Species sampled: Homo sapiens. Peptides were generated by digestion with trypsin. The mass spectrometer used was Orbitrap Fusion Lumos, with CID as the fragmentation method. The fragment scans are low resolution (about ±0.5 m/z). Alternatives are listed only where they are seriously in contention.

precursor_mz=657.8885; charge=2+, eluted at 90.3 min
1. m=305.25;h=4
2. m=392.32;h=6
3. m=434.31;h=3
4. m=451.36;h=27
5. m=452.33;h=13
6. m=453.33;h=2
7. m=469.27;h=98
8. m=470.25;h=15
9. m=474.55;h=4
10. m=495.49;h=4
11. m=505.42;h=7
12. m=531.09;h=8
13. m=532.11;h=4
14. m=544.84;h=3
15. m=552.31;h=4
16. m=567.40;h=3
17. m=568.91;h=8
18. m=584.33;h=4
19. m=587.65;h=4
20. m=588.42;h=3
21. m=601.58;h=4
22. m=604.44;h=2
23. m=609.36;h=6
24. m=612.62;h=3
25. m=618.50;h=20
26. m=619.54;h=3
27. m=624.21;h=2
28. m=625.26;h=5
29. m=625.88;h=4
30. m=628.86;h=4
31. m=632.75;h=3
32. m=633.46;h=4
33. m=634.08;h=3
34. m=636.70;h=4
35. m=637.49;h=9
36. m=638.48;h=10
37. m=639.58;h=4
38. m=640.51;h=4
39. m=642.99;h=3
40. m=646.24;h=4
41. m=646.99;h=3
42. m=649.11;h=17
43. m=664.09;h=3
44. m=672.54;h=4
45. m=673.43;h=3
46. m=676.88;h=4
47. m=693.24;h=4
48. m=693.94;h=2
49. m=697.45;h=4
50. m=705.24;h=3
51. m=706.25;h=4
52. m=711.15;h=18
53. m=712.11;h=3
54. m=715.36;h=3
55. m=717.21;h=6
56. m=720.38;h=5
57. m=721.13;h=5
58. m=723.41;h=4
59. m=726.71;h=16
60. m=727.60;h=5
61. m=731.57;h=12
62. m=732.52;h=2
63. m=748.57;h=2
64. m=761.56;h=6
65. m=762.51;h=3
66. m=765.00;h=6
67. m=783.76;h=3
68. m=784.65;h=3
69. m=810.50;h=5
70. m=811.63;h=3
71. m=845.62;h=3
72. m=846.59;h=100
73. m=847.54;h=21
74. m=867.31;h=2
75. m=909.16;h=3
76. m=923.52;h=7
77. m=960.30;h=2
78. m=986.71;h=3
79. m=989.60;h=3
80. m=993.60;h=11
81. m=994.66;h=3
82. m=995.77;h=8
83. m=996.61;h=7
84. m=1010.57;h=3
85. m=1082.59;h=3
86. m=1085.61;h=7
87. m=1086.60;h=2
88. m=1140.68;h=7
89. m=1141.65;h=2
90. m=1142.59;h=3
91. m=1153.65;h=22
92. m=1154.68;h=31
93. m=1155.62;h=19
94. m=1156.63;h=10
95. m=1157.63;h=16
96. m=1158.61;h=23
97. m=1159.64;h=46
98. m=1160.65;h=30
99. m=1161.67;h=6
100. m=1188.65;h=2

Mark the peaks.
469.27 [y3 +FFR], 584.33 [y4 +D], 697.45 [y5 +I], 810.50 [y6 +L], 923.52 [y7 +L], 392.32 [b1 +(+304.21)-S], 505.42 [b2 +L], 618.50 [b3 +L], 731.57 [b4 +I], 846.59 [b5 +D], 993.60 [b6 +F], 1140.68 [b7 +F], 305.25 [y2-NH3], 451.36 [y3-H2O], 649.11 [prec-H2O^2], 470.25 [y3+i], 619.54 [b3+i], 732.52 [b4+i], 811.63 [y6+i], 847.54 [b5+i], 994.66 [b6+i], 1141.65 [b7+i]

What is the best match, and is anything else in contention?
(+304.21)-SLLIDFFR, probability 0.99

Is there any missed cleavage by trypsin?
The peptide contains none.

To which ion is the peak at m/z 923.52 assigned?
The peak at m/z 923.52 is assigned to y7, which represents the last 7 residues (LLIDFFR), charge 1+.

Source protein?
Ribosome production factor 2 homolog (RPF2, Q9H7B2), residues 161 to 168.

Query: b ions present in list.
b1, b2, b3, b4, b5, b6 and b7.